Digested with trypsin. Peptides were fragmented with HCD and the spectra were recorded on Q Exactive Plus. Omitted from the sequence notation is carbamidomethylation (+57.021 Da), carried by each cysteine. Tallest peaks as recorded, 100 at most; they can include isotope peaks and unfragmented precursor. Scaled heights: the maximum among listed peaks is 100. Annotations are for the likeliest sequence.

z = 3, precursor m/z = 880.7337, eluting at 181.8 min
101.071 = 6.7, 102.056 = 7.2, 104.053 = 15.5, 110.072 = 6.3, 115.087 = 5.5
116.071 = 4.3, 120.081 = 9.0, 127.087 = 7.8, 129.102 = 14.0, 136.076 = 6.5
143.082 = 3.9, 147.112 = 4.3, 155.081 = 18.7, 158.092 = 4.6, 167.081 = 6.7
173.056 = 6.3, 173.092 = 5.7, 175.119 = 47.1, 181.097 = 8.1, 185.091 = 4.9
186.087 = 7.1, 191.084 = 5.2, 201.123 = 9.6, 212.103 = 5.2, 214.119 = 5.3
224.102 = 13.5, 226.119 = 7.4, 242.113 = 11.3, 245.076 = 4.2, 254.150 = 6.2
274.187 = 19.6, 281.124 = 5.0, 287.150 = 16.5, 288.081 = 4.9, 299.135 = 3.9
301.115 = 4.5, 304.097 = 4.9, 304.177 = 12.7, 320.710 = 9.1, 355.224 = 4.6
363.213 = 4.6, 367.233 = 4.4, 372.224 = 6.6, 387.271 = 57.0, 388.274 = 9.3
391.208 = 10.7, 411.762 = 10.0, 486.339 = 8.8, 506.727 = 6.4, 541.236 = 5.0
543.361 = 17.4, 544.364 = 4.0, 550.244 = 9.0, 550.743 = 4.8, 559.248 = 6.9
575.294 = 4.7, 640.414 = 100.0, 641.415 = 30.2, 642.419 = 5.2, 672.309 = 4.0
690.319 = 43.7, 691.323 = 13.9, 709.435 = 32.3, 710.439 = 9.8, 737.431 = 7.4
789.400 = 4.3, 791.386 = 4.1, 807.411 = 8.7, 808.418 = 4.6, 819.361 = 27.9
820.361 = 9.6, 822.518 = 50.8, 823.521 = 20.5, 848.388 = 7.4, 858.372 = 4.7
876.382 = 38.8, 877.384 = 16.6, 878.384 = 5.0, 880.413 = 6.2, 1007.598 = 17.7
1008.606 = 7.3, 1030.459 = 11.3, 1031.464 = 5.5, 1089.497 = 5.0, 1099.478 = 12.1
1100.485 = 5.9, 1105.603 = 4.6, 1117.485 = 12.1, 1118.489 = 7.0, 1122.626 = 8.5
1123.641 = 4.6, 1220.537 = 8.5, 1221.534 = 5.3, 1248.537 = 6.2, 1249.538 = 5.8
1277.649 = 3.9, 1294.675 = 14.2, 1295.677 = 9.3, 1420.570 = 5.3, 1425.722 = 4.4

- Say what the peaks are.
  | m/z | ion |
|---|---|
| 640.41 | y6 |
| 387.27 | y3 |
| 822.52 | y8-H3PO4 |
| 175.12 | y1 |
| 690.32 | b6 |
| 876.38 | b8 |
| 709.44 | y7-H3PO4 |
| 641.42 | y6+i |
| 819.36 | b7 |
| 823.52 | y8-H3PO4+i |
| 274.19 | y2 |
| 155.08 | internal-GP |
| 1007.60 | y10-H3PO4 |
| 543.36 | y5 |
| 877.38 | b8+i |
| 287.15 | b2-NH3 |
| 104.05 | Imm-M |
| 1294.68 | y13-H3PO4 |
| 691.32 | b6+i |
| 224.10 | internal-PGS-H2O |
| 304.18 | b2 |
| 1099.48 | b11-H2O |
| 1117.49 | b11 |
| 1030.46 | b10 |
| 242.11 | internal-PGS |
| 391.21 | b3 |
| 411.76 | y8-H3PO4^2 |
| 710.44 | y7-H3PO4+i |
| 820.36 | b7+i |
| 1295.68 | y13-H3PO4+i |
| 388.27 | y3+i |
| 320.71 | y6^2 |
| 120.08 | Imm-F |
| 550.24 | b11-H2O^2 |
| 486.34 | y4 |
| 807.41 | y7 |
| 1220.54 | a12 |
| 1122.63 | y11-H3PO4 |
| 127.09 | internal-GP-CO |
| 848.39 | a8 |
| 1008.61 | y10-H3PO4+i |
| 102.06 | Imm-E |
| 186.09 | internal-GQ |
| 1118.49 | b11+i |
| 559.25 | b11^2 |
| 101.07 | Imm-Q |
| 167.08 | internal-SP-H2O |
| 506.73 | b10-H2O^2 |
| 173.06 | internal-GD |
| 254.15 | internal-PGV |
| 1248.54 | b12 |
| 1100.49 | b11-H2O+i |
| 1249.54 | b12+i |
| 1031.46 | b10+i |
| 1420.57 | b14 |
| 1221.53 | a12+i |
| 212.10 | internal-GPG |
| 642.42 | y6+2i |
| 878.38 | b8+2i |
| 1089.50 | a11 |
| 304.10 | internal-MGD |
| 185.09 | internal-SP |
| 288.08 | internal-GDD |
| 550.74 | b11-H2O^2+i |
| 575.29 | b5 |
| 858.37 | b8-H2O |
| 808.42 | y7+i |
| 355.22 | y7-H3PO4^2 |
| 158.09 | y1-NH3 |
| 363.21 | a3 |
| 301.12 | internal-DGQ |
| 367.23 | internal-PGVL |
| 1425.72 | y14-H3PO4 |
| 789.40 | y7-H2O |
| 245.08 | internal-DE |
| 672.31 | b6-H2O |
| 544.36 | y5+i |
| 299.14 | internal-GPGS |

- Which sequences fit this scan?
  FRSPSDEGPGSMGDDGQLS(ph)PGVLVR
Posterior probability: 99%